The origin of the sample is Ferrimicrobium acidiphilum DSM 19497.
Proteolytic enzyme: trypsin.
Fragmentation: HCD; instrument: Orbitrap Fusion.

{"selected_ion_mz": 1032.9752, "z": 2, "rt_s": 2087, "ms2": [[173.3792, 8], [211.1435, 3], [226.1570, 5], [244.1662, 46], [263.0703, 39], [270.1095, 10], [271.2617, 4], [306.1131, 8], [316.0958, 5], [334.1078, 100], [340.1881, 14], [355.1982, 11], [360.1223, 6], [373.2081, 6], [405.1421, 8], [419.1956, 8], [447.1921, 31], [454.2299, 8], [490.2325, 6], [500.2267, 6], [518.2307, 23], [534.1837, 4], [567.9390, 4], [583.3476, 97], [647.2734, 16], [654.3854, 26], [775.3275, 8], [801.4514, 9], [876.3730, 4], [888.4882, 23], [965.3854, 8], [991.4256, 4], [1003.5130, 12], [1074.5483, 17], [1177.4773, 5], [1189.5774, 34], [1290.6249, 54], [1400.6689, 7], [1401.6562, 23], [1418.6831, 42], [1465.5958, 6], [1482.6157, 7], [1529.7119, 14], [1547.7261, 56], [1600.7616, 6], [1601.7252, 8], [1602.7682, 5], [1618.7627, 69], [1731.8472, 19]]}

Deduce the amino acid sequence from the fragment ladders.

Precursor m/z 1032.9752 at 2+ works out to 2063.936 Da neutral mass.

y series | from C-terminus | start H2O + H+ (19.018):
y2 244.1662: +225.1484 = possibly K + P
y3 373.2081: +129.0419 = E
y5 583.3476: +210.1395 = possibly L/I + P
y6 654.3854: +71.0378 = A
y7 801.4514: +147.0660 = F
y8 888.4882: +87.0368 = S
y9 1003.5130: +115.0248 = D
y10 1074.5483: +71.0353 = A
y11 1189.5774: +115.0291 = D
y12 1290.6249: +101.0475 = T
y13 1418.6831: +128.0582 = Q
y14 1547.7261: +129.0430 = E
y15 1618.7627: +71.0366 = A
y16 1731.8472: +113.0845 = L/I
Remaining mass between the last y ion and MH+: 333.10 = possibly M(+15.99) + W

The b series goes from the N-terminus, and its starting value is a proton (1.007):
b2 263.0703: +262.0630 = possibly D + M(+15.99), or M + M
b3 334.1078: +71.0375 = A
b4 447.1921: +113.0843 = L/I
b5 518.2307: +71.0386 = A
b6 647.2734: +129.0427 = E
b7 775.3275: +128.0541 = Q
b8 876.3730: +101.0455 = T
b? 1177.4773: +301.1043 = possibly D + W
b? 1482.6157: +305.1384 = residues left unassigned

These singly charged ions give only part of the sequence: <gap 262.0630>ALAEQTDADSFA<gap 210.1395>E<gap 225.1484>. Each L may be isoleucine.

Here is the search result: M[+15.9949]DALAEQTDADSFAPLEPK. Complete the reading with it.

262.0630: M[+15.9949]D, 262.062 by calculation
210.1395: PL, 210.137 by calculation
225.1484: PK, 225.148 by calculation
Whole peptide: calculated 2063.936 Da, measured 2063.936.

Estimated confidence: 0.99
Identified fragments:
internal PL	211.1435
y2-H2O	226.1570
y2	244.1662
b2	263.0703
b3-CH4SO	270.1095
a3	306.1131
b3-H2O	316.0958
b3	334.1078
internal PLE	340.1881
y3-H2O	355.1982
y3	373.2081
a4	419.1956
b4	447.1921
b5-CH4SO	454.2299
a5	490.2325
b5	518.2307
y5	583.3476
b6	647.2734
y6	654.3854
b7	775.3275
y7	801.4514
b8	876.3730
y8	888.4882
y9	1003.5130
y10	1074.5483
b11	1177.4773
y11	1189.5774
y12	1290.6249
y13-H2O	1400.6689
y13-NH3	1401.6562
y13	1418.6831
b14-NH3	1465.5958
b14	1482.6157
y14-H2O	1529.7119
y14	1547.7261
y15-H2O	1600.7616
y15-NH3	1601.7252
y15	1618.7627
y16	1731.8472